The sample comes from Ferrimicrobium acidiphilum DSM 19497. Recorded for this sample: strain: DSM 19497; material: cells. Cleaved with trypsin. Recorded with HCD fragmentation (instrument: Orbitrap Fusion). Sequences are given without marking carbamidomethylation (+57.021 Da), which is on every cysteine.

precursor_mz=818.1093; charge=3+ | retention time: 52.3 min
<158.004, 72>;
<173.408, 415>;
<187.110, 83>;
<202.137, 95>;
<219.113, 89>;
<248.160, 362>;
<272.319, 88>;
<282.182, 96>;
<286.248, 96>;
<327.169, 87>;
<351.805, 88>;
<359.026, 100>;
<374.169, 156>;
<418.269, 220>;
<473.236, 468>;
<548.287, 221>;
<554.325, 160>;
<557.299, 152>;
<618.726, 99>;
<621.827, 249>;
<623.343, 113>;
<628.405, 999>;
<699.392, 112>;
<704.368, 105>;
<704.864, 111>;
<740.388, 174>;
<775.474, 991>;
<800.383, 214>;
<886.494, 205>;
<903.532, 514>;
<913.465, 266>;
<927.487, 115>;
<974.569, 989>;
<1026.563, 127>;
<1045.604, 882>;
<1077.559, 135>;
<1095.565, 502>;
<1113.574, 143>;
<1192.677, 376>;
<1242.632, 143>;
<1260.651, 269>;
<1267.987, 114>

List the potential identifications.
VSSAQPTELLSFFAAQFPIAVTK
Posterior probability: 99%

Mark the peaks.
187.110 [b2]; 219.113 [FA internal]; 248.160 [y2]; 282.182 [PIA internal]; 327.169 [b4-H2O]; 374.169 [SSAQ internal]; 418.269 [y4]; 473.236 [b5]; 628.405 [y6]; 775.474 [y7]; 800.383 [b8]; 903.532 [y8]; 913.465 [b9]; 974.569 [y9]; 1045.604 [y10]; 1095.565 [b11-H2O]; 1113.574 [b11]; 1192.677 [y11]; 1242.632 [b12-H2O]; 1260.651 [b12]

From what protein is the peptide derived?
NAD-specific glutamate dehydrogenase (gdhB, A0A0D8FYP6), residues 162 to 184.